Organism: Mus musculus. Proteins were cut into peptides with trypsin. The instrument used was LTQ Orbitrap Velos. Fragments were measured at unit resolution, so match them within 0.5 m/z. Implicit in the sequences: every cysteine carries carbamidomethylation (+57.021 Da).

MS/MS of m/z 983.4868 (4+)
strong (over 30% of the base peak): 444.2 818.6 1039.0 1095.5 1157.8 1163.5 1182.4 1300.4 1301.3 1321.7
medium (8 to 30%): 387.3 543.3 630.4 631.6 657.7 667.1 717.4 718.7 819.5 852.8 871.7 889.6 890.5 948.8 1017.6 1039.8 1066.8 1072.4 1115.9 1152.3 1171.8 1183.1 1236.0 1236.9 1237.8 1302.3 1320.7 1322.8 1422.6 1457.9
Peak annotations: nothing assigned
Peptide matches: unassigned